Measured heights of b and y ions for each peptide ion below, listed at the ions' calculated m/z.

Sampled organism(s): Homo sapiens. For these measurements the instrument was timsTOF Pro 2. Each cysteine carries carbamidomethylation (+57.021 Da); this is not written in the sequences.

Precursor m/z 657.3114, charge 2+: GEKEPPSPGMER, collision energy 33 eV
315.166	99	b3
444.209	89	b4
541.262	100	b5
589.276	99	y5
676.308	62	y6
725.346	70	b7
773.361	65	y7
870.414	74	y8
999.456	62	y9
1139.504	44	b11

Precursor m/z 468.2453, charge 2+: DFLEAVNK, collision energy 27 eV
261.156	39	y2
263.103	51	b2
360.224	31	y3
376.187	35	b3
431.261	42	y4
560.304	39	y5
673.388	100	y6

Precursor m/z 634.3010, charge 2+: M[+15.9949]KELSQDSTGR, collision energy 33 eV
405.180	57	b3
420.220	100	y4
518.264	69	b4
663.306	85	y6
750.338	82	y7
863.422	45	y8
992.464	53	y9
1120.559	42	y10

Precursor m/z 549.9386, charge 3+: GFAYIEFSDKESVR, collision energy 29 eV
439.198	69	b4
484.246	75	y8^2
548.767	46	y9^2
605.309	83	y10^2
618.357	100	y5
686.841	81	y11^2
722.359	52	y12^2
733.384	49	y6
820.416	46	y7
915.425	44	b8
967.484	50	y8
1096.527	43	y9

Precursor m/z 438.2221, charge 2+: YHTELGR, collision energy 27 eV
301.130	100	b2
345.224	13	y3
402.177	84	b3
474.267	49	y4
575.315	80	y5
644.304	48	b5
701.325	58	b6

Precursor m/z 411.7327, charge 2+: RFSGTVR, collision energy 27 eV
375.235	42	y3
432.257	6	y4
448.230	53	b4
519.289	48	y5
549.278	36	b5
648.346	42	b6
666.357	100	y6

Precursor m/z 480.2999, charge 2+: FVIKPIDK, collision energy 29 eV
247.144	54	b2
262.140	32	y2
360.228	50	b3
472.277	85	y4
488.323	27	b4
600.372	21	y5
698.460	24	b6
713.456	100	y6
812.524	32	y7
813.487	24	b7

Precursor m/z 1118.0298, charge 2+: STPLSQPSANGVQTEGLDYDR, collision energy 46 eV
286.140	84	b3
486.256	63	b5
614.314	74	b6
711.367	84	b7
738.342	100	y6
968.432	22	y8
983.479	20	b10
1096.491	60	y9
1497.718	71	b15
1621.745	47	y15

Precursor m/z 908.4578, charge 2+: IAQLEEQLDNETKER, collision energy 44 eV
304.162	100	y2
313.187	83	b3
426.271	84	b4
432.257	73	y3
533.304	54	y4
555.314	91	b5
662.347	55	y5
684.356	56	b6
776.390	88	y6
812.415	69	b7
891.417	17	y7
925.499	70	b8
1004.501	42	y8
1040.526	32	b9
1132.559	48	y9
1154.569	26	b10
1261.602	20	y10
1390.645	23	y11
1503.729	26	y12
1641.797	59	b14

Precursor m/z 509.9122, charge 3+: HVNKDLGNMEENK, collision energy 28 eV
261.156	61	y2
382.706	80	b7^2
390.198	33	y3
439.728	100	b8^2
479.272	46	b4
519.241	58	y4
569.769	44	b10^2
594.299	41	b5
634.290	63	b11^2
650.281	28	y5
695.835	41	y12^2
707.383	29	b6
764.324	63	y6
764.405	56	b7
821.346	62	y7
878.448	46	b8
1049.457	60	y9

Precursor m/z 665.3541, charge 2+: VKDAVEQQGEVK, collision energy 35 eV
228.171	73	b2
414.235	62	b4
513.303	65	b5
560.304	65	y5
688.362	60	y6
817.405	100	y7
916.473	46	y8
987.511	36	y9
1084.527	52	b10
1102.537	80	y10
1183.595	50	b11

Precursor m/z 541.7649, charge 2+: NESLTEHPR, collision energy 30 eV
244.093	33	b2
272.172	52	y2
331.125	36	b3
409.231	65	y3
538.273	49	y4
639.321	35	y5
674.299	49	b6
752.405	66	y6
811.358	34	b7
839.437	100	y7
968.480	34	y8

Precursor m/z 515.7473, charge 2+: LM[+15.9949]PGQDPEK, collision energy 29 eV
261.127	91	b2
373.208	27	y3
616.294	100	y5
673.315	71	y6
770.368	85	y7
917.403	61	y8